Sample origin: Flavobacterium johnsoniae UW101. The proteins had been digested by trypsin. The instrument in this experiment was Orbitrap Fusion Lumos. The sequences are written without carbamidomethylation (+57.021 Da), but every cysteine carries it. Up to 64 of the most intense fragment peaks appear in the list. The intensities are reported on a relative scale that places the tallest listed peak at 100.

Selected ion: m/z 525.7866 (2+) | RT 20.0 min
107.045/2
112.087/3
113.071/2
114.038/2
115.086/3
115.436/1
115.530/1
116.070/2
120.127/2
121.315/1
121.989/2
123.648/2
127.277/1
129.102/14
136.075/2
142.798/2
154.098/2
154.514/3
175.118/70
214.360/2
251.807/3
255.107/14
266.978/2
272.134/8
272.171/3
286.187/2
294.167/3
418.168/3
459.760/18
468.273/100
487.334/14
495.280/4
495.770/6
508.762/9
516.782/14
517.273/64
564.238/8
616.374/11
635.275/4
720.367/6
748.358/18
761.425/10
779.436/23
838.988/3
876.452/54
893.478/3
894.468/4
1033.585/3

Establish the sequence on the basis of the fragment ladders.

The precursor ion at m/z 525.7866 carries charge 2+, so its neutral mass is 1049.559 Da.

Take water plus a proton (19.018) as the start and read the y series from the C-terminus:
y1 175.118: +156.100 = R
y(n) 487.334: +312.216 = possibly R + R
y(n) 616.374: +129.040 = E
y(n) 779.436: +163.062 = Y
From the last y ion to the intact peptide (MH+): 271.13 = a mass that would fit D + R

The b series goes from the N-terminus, and its starting value is a proton (1.007):
b2 272.134: +271.127 = a mass that would fit D + R
b4 564.238: +292.104 = a mass that would fit E + Y
b5 635.275: +71.037 = A
b6 748.358: +113.083 = L/I
b7 876.452: +128.094 = K
Last b -> MH+ - H2O (whole peptide): 156.10 = R

These singly charged ions give only part of the sequence: <271.127>YEALKR. Leu and Ile weigh the same, so both are written L.

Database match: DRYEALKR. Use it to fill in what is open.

DR accounts for the 271.127 gap (calc. 271.128).
Total: 1049.562 Da calculated, 1049.559 Da from the precursor.

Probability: 99%
Assigned peaks: 112.087 (immonium R-NH3), 136.075 (immonium Y), 175.118 (y1), 255.107 (b2-NH3), 272.134 (b2), 286.187 (y2-NH3), 418.168 (b3-NH3), 459.760 (y7-NH3^2+), 468.273 (y7^2+), 487.334 (y4), 516.782 (precursor-H2O^2+), 517.273 (precursor-NH3^2+), 564.238 (b4), 616.374 (y5), 635.275 (b5), 720.367 (a6), 748.358 (b6), 761.425 (y6-H2O), 779.436 (y6), 876.452 (b7)